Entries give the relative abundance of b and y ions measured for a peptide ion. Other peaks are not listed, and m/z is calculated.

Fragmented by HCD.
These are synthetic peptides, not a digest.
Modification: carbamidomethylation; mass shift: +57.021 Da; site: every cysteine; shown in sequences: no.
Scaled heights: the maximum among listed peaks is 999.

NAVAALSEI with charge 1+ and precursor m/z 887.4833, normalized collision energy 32
132.102 10 y1
186.087 400 b2
261.145 40 y2
285.156 999 b3
348.177 90 y3
356.193 639 b4
427.230 619 b5
461.261 40 y4
532.298 10 y5
540.314 160 b6
627.346 50 b7

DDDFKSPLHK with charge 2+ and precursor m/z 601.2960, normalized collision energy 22
147.113 410 y1
231.061 100 b2
284.172 370 y2
346.088 599 b3
397.256 20 y3
428.756 779 y7^2+
486.269 979 y8^2+
493.157 290 b4
494.309 270 y4
528.243 739 b9^2+
543.783 999 y9^2+
581.341 909 y5
621.251 120 b5
708.284 220 b6
709.436 450 y6
856.504 180 y7
918.420 350 b8
971.531 40 y8
1055.479 400 b9

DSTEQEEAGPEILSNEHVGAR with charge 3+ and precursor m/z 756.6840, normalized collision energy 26
175.119 40 y1
203.066 70 b2
246.156 20 y2
270.156 10 y5^2+
303.178 160 y3
304.114 60 b3
391.699 10 y7^2+
402.246 60 y4
433.157 130 b4
435.215 60 y8^2+
491.757 120 y9^2+
539.305 90 y5
548.299 80 y10^2+
561.215 90 b5
612.820 20 y11^2+
661.347 420 y12^2+
668.347 50 y6
689.857 999 y13^2+
690.258 70 b6
725.376 739 y14^2+
782.390 80 y7
789.897 529 y15^2+
819.300 70 b7
854.418 739 y16^2+
869.422 310 y8
890.337 60 b8
918.448 470 y17^2+
947.359 30 b9
982.506 250 y9
982.969 220 y18^2+
1033.493 60 y19^2+
1095.591 60 y10
1321.686 30 y12
1378.707 50 y13
1449.745 20 y14

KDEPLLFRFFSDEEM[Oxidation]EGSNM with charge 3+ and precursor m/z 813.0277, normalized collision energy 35
150.058 350 y1
244.129 300 b2
264.101 260 y2
373.172 380 b3
500.285 90 b8^2+
573.819 60 b9^2+
583.309 110 b5
647.353 190 b10^2+
690.869 80 b11^2+
696.393 180 b6
748.383 659 b12^2+
812.904 669 b13^2+
843.461 80 b7
877.425 999 b14^2+
950.943 160 b15^2+
999.562 60 b8
1015.464 110 b16^2+
1293.699 70 b10

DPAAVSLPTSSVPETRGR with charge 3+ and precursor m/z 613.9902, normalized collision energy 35
175.119 100 y1
213.087 480 b2
232.140 40 y2
245.148 20 y4^2+
284.124 999 b3
355.161 729 b4
358.196 80 y6^2+
407.730 20 y7^2+
451.246 20 y8^2+
454.230 170 b5
489.289 90 y4
494.762 40 y9^2+
541.262 40 b6
545.286 40 y10^2+
593.812 919 y11^2+
650.354 170 y12^2+
654.346 10 b7
693.870 669 y13^2+
715.385 120 y6
743.405 490 y14^2+
778.923 320 y15^2+
814.453 210 y7
901.485 10 y8
988.517 20 y9
1186.617 30 y11

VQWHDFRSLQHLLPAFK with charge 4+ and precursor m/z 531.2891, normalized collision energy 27
147.113 83 y1
228.134 216 b2
231.639 17 y4^2+
294.181 33 y2
413.253 33 y7^2+
462.271 266 y4
478.906 83 b11^3+
486.286 666 y12^3+
516.600 117 b12^3+
524.628 50 y13^3+
554.295 83 b13^3+
570.314 183 y14^3+
575.355 166 y5
610.325 50 b15^3+
632.341 999 y15^3+
649.325 117 b10^2+
666.299 250 b5
675.027 133 y16^3+
717.855 233 b11^2+
728.925 33 y12^2+
774.397 50 b12^2+
786.438 67 y13^2+
830.939 33 b13^2+
854.968 33 y14^2+
914.984 33 b15^2+

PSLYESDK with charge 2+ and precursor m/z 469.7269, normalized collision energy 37
147.113 360 y1
185.092 509 b2
262.140 350 y2
298.176 130 b3
349.172 999 y3
478.214 490 y4
590.282 10 b5
641.278 729 y5
754.362 390 y6
841.394 919 y7

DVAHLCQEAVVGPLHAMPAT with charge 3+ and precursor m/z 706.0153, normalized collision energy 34
120.066 999 y1
191.103 97 y2
215.103 244 b2
286.140 219 b3
288.155 755 y3
412.690 195 b7^2+
423.199 512 b4
477.211 804 b8^2+
512.729 439 b9^2+
536.283 439 b5
562.264 97 b10^2+
627.292 73 y6
696.313 317 b6
813.906 414 b15^2+
824.372 341 b7
837.429 219 y8
849.425 439 b16^2+
894.450 341 y9
914.945 122 b17^2+
915.953 97 y17^2+
953.415 414 b8
993.519 219 y10
1024.452 828 b9
1092.587 122 y11
1123.520 366 b10
1163.624 73 y12
1222.589 122 b11

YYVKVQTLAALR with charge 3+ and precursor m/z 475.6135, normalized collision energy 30
175.119 602 y1
288.203 337 y2
327.134 241 b2
359.240 313 y3
426.202 60 b3
430.277 999 y4
500.319 554 y9^2+
543.361 385 y5
549.853 650 y10^2+
631.385 421 y11^2+
644.409 385 y6
772.468 397 y7
871.536 554 y8
999.631 96 y9

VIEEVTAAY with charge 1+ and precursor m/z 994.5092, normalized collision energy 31
182.081 100 y1
213.160 500 b2
253.118 100 y2
342.202 380 b3
425.203 190 y4
471.245 999 b4
570.313 150 b5
671.361 130 b6
742.398 70 b7
813.435 50 b8

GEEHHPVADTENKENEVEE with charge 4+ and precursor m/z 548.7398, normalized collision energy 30
148.060 999 y1
187.071 70 b2
277.103 150 y2
393.680 280 b7^2+
429.199 160 b8^2+
453.173 60 b4
486.712 190 b9^2+
537.236 170 b10^2+
563.248 170 b15^3+
590.232 310 b5
601.757 190 b11^2+
606.263 390 b16^3+
639.285 100 b17^3+
658.779 140 b12^2+
722.826 60 b13^2+
786.353 70 b7
787.348 100 b14^2+
844.369 100 b15^2+
857.390 70 b8
908.890 709 b16^2+
958.424 90 b17^2+
972.417 90 b9

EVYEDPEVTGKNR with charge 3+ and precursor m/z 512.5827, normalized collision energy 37
175.119 342 y1
229.118 86 b2
237.643 29 y4^2+
289.162 57 y2
337.701 100 y6^2+
402.222 57 y7^2+
450.749 999 y8^2+
474.278 271 y4
508.262 171 y9^2+
572.783 57 y10^2+
575.326 757 y5
674.394 471 y6
803.437 300 y7
900.490 514 y8
1015.517 128 y9
1144.559 43 y10